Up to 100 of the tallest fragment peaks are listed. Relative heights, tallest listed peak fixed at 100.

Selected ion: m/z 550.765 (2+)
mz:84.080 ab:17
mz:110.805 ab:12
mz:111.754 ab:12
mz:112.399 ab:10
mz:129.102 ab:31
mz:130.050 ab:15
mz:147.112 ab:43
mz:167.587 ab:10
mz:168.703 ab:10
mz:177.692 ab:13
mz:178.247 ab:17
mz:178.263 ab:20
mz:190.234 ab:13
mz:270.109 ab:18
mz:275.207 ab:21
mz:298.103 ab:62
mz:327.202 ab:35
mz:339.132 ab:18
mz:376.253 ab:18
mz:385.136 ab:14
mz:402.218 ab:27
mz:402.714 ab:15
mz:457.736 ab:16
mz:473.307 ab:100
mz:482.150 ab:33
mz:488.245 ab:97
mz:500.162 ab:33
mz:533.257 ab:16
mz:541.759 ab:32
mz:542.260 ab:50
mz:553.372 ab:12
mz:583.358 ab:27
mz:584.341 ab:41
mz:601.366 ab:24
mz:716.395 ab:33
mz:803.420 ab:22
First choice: [Gln->pyro-Glu]-QGESDQPTKK
Confidence: 99%
Modified residues: cyclisation to pyroglutamate on the N-terminus
Calculated mass: 1099.5146 Da
Intensity explained: 66%
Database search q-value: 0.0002
Residues the ladder does not order: Q1-E3
Fragment annotation: 473.307 (y(4)), 298.103 (b(3)), 147.112 (y(1)), 584.341 (y(5)-NH3), 327.202 (int. PTK), 500.162 (b(5)), 482.150 (b(5)-H2O), 716.395 (y(6)), 541.759 (parent-H2O²⁺), 129.102 (y(1)-H2O), 402.218 (y(7)²⁺), 583.358 (y(5)-H2O), 601.366 (y(5)), 803.420 (y(7)), 275.207 (y(2)), 270.109 (a(3)), 376.253 (y(3)), 84.080 (imm. K-NH3), 457.736 (y(8)-H2O²⁺), 385.136 (b(4))

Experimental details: Sample details: organism: Saccharomyces cerevisiae. Protease for the digest: trypsin. The peptide ions were fragmented by HCD.